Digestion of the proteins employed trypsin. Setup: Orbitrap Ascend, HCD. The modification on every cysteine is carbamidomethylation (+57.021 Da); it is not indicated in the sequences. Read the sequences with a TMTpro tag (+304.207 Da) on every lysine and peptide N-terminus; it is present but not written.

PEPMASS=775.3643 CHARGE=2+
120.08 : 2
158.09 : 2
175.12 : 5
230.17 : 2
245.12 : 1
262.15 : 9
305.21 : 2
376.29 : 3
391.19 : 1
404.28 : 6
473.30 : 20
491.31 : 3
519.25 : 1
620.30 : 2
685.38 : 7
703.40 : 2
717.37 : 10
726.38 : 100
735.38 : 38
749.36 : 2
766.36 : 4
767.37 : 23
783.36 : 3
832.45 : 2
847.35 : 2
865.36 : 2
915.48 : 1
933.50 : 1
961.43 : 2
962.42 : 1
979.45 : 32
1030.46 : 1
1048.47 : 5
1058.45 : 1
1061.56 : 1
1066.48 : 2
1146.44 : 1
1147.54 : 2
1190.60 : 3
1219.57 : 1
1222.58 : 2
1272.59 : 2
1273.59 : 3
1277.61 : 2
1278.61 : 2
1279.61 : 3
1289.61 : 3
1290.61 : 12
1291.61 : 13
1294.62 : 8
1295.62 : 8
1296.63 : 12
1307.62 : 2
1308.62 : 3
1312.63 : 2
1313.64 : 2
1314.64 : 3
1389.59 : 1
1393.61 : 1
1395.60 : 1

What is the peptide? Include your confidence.
- VS(ph)PDFTQESR (confident)

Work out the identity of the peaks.
precursor-H3PO4++ (726.38) | y_8 (979.45) | y_6 (767.37) | b_2-H3PO4 (473.30) | y_2 (262.15) | b_4-H3PO4 (685.38) | b_1 (404.28) | y_1 (175.12) | y_9-H3PO4 (1048.47) | precursor-H2O++ (766.36) | a_1 (376.29) | b_4 (783.36) | b_8-H3PO4 (1190.60) | y_5 (620.30) | y_6-H2O (749.36) | y_8-H2O (961.43) | imm. F (120.08) | intact tag (305.21) | y_7-NH3 (865.36) | y_1-NH3 (158.09) | b_5-H3PO4 (832.45) | y_2-NH3 (245.12) | y_8-NH3 (962.42) | y_4 (519.25) | b_6-H3PO4 (933.50) | y_9 (1146.44) | y_3 (391.19) | b_7-H3PO4 (1061.56)

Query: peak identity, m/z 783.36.
m/z 783.36 is identified as b_4, representing the first 4 residues (VSPD), charge 1+.

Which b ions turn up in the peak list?
b1 and b4.

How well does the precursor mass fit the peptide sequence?
Against the calculated m/z of 775.3646, the error is -0.4 ppm.

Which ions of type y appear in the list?
y1, y2, y3, y4, y5, y6, y8 and y9.